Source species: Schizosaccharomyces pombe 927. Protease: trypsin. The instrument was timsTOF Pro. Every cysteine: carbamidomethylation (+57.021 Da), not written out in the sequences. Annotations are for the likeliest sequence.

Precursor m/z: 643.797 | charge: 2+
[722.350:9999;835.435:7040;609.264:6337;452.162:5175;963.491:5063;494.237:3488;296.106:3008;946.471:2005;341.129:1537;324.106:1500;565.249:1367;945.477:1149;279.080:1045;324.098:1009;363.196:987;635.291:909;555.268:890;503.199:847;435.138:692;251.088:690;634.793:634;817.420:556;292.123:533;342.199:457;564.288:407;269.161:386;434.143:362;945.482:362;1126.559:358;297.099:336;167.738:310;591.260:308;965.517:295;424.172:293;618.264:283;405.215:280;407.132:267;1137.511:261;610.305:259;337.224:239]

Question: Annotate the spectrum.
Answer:
- 296.106: a(2)
- 324.098: b(2)
- 342.199: int(LLD)
- 363.196: y(3)
- 405.215: int(YQL)
- 424.172: a(3)
- 434.143: b(3)-H2O
- 435.138: b(3)-NH3
- 452.162: b(3)
- 494.237: y(4)
- 555.268: y(9)-NH3(2+)
- 565.249: b(4)
- 591.260: y(5)-H2O
- 609.264: y(5)
- 634.793: prec-H2O(2+)
- 635.291: prec-NH3(2+)
- 722.350: y(6)
- 817.420: y(7)-H2O
- 835.435: y(7)
- 945.482: y(8)-H2O
- 946.471: y(8)-NH3
- 963.491: y(8)
- 1126.559: y(9)

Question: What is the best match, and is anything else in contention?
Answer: CYQLLDMTSR (confident)